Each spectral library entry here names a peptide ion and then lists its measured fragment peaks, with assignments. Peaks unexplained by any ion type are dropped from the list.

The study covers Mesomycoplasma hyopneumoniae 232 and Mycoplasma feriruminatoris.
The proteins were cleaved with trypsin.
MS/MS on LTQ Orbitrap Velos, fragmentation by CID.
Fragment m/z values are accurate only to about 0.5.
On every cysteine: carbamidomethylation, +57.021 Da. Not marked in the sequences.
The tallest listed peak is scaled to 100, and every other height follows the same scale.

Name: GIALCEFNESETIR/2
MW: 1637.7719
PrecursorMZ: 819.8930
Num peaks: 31
327.18 8 a_4
389.22 16 y_3
487.35 11 a_5
500.28 9 y_4-H2O
518.22 26 y_4
605.35 73 y_5
616.25 12 a_6
642.88 44 y_10^2
644.29 12 b_6
699.37 43 y_11^2
716.48 10 y_6-H2O
734.49 55 y_6
735.40 15 y_6+i
773.41 16 b_7-H2O
791.43 19 b_7
848.40 80 y_7
849.39 11 y_7+i
905.38 10 b_8
995.50 90 y_8
996.48 22 y_8+i
1034.50 23 b_9
1035.48 11 b_9+i
1106.58 11 y_9-H2O
1124.54 87 y_9
1125.64 20 y_9+i
1250.59 14 b_11
1284.58 100 y_10
1285.65 37 y_10+i
1397.67 13 y_11
1446.71 10 b_13-H2O
1447.72 10 b_13-NH3
Probability: 99%

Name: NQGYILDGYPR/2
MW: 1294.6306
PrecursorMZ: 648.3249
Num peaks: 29
226.01 12 b_2-NH3
242.99 23 b_2
272.13 27 y_2 or a_3
283.07 6 b_3-NH3
300.05 19 b_3
435.19 20 y_3
445.26 7 b_4-H2O
446.17 13 b_4-NH3
463.18 20 b_4
492.23 48 y_4
493.28 9 y_4+i
559.22 12 b_5-NH3
576.28 15 b_5
591.42 11 y_10^2
607.24 63 y_5
608.25 17 y_5+i
672.36 9 b_6-NH3
689.42 8 b_6
720.33 96 y_6
721.34 30 y_6+i
804.41 13 b_7
833.43 80 y_7
834.40 28 y_7+i
996.51 22 y_8
997.55 8 y_8+i
1024.42 6 b_9
1035.47 20 y_9-H2O
1053.53 100 y_9
1054.54 38 y_9+i
Probability: 99%

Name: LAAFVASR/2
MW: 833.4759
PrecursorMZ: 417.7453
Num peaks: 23
157.03 17 y_1-H2O or a_2
175.06 1 y_1
185.04 30 b_2
256.10 15 b_3
262.07 7 y_2
290.08 5 y_5^2
325.68 8 y_6^2
333.18 30 y_3
361.28 3 y_7^2
375.17 22 a_4
432.23 49 y_4
433.25 5 y_4+i
474.28 8 a_5
502.28 18 b_5
503.38 2 b_5+i
573.28 4 b_6
574.31 1 b_6+i
579.31 40 y_5
580.37 6 y_5+i
650.35 100 y_6
651.36 19 y_6+i
721.33 11 y_7
722.44 2 y_7+i
Probability: 99%

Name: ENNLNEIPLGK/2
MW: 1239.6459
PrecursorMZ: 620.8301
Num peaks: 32
204.12 5 y_2
244.08 2 b_2
317.25 2 y_3
340.15 10 b_3-H2O
396.34 5 y_4-H2O
414.31 100 y_4
415.29 9 y_4+i
453.21 7 b_4-H2O
471.30 4 b_4
527.39 19 y_5
528.45 2 y_5+i
567.38 4 b_5-H2O
568.39 2 b_5-H2O+i
585.38 5 b_5
586.46 1 b_5+i
656.43 12 y_6
657.48 2 y_6+i
696.32 35 b_6-H2O
714.43 3 b_6
715.36 1 b_6+i
752.45 2 y_7-H2O
753.51 4 y_7-NH3
770.47 34 y_7
771.45 8 y_7+i
809.41 14 b_7-H2O
810.40 21 b_7-NH3
811.37 5 b_7-NH3+i
827.51 11 b_7
828.49 2 b_7+i
883.60 5 y_8
884.64 1 y_8+i
997.59 6 y_9
Probability: 99%

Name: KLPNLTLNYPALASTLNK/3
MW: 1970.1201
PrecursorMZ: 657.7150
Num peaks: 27
457.85 100 y_9^2
475.26 11 y_4
520.50 23 b_9-H2O^2
529.46 71 b_9^2
539.39 27 y_10^2
562.28 40 y_5
563.39 15 y_5+i
566.35 5 b_5
568.89 14 b_10-H2O^2
577.91 22 b_10^2
613.28 9 b_11^2
633.31 31 y_6
705.62 24 b_13^2
746.42 39 y_7
747.48 14 y_7+i
748.82 10 b_14^2
780.50 7 b_7
817.48 34 y_8
818.54 11 y_8+i
856.20 13 b_16^2
865.90 16 y_16^2
894.59 20 b_8
895.64 11 b_8+i
914.37 96 y_9
915.50 44 y_9+i
1057.59 37 b_9
1058.59 28 b_9+i
Probability: 99%